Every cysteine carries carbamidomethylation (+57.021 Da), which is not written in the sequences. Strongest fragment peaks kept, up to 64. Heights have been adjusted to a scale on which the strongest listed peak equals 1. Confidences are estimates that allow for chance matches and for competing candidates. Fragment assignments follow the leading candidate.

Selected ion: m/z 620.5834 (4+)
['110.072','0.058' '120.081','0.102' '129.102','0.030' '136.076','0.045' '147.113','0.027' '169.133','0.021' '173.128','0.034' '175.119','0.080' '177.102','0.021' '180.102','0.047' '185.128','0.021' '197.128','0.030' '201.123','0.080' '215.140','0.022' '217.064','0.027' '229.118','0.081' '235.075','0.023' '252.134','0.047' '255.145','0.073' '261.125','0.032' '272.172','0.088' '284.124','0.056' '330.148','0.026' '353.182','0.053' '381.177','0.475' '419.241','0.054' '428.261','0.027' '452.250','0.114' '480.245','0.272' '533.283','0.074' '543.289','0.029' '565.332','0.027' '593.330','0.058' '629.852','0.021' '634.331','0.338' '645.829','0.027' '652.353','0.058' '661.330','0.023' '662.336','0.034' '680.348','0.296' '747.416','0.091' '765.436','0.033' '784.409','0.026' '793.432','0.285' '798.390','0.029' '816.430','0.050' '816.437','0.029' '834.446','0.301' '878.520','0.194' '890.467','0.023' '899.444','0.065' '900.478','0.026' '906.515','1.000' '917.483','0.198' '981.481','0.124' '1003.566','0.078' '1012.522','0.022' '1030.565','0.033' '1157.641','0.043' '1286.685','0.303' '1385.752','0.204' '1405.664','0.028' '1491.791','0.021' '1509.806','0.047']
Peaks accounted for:
- 110.072: immonium H
- 120.081: immonium F
- 173.128: int SI-CO
- 175.119: y(1)
- 197.128: int IT-H2O
- 201.123: int SI
- 215.140: int IT
- 217.064: int M[Oxidation]S-H2O
- 229.118: int EV
- 235.075: int M[Oxidation]S
- 252.134: int PPG
- 255.145: y(2)-NH3
- 261.125: int IM[Oxidation]
- 272.172: y(2)
- 284.124: int PGE
- 381.177: int PPGE
- 419.241: y(3)
- 480.245: int PPGEV
- 533.283: y(4)
- 543.289: b(5)
- 593.330: int PPGEVI
- 634.331: y(5)
- 652.353: a(6)
- 662.336: b(6)-H2O
- 680.348: b(6)
- 747.416: y(6)
- 765.436: a(7)
- 793.432: b(7)
- 816.437: y(7)-H2O
- 834.446: y(7)
- 878.520: a(8)
- 906.515: b(8)
- 917.483: y(8)-CH4SO
- 981.481: y(8)
- 1003.566: b(9)
- 1030.565: y(9)-CH4SO
- 1157.641: b(11)
- 1286.685: b(12)
- 1385.752: b(13)
- 1509.806: y(14)-CH4SO
Interpretation: RAEVSHLLPPGEVIM[Oxidation]SITNFPR [99%]
PTMs: oxidation on M15 | Mass error: -0.3 ppm | Share of listed intensity explained: 87% | Neutral mass: 2478.304 Da

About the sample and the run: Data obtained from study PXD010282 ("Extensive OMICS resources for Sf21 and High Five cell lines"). Species in the dataset: Spodoptera frugiperda and Trichoplusia ni. Sample details: strain: Sf21; material: cells; extract: tryptic peptides, high pH reversed-phase prefractionated; method: MaxQuant Andromeda peak list, HCD FTMS. The digestion used trypsin. The peak lists were processed by MaxQuant, which moves fragments of known charge to their 1+ m/z.